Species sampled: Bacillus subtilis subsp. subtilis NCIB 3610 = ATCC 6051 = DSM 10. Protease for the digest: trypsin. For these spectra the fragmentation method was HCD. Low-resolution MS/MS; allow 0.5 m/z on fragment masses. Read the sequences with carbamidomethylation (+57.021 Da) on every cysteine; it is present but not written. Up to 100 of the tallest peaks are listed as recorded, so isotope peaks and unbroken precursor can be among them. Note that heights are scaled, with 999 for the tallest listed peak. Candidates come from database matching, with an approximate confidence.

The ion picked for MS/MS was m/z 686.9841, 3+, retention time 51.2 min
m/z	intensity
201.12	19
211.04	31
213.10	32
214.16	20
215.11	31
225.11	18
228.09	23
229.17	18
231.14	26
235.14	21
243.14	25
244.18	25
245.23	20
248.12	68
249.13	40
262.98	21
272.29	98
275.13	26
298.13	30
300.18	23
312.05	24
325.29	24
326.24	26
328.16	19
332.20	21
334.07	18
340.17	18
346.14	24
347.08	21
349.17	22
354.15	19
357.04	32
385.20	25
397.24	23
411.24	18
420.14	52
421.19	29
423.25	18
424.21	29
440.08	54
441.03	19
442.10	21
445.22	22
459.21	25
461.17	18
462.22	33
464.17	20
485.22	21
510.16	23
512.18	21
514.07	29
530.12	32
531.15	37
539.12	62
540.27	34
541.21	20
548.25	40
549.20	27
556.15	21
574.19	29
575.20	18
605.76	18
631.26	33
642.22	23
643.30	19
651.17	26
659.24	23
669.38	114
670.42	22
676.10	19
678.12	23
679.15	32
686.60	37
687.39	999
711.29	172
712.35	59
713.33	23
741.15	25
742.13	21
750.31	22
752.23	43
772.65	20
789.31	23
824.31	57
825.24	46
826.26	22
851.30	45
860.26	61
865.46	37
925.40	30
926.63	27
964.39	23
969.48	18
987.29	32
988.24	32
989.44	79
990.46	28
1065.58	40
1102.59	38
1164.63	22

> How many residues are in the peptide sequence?
A total of 18 residues.

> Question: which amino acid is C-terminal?
K = lysine.

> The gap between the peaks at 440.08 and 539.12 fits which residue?
Delta = 99.04; match: valine (V) (residue mass 99.07).

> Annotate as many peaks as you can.
mz,ion
248.12,y2
420.14,y4
548.25,y5
711.29,y6
824.31,y7
925.40,y8
213.10,b2
440.08,b4
539.12,b5
987.29,b9
346.14,y3-NH3
531.15,y5-NH3
298.13,a3
441.03,b4 M+1
712.35,y6 M+1

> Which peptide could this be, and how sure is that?
DPLNVDSMDFTLYQGDTK
Estimated confidence: 0.99
Next best: none close

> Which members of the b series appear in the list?
b2, b4, b5 and b9.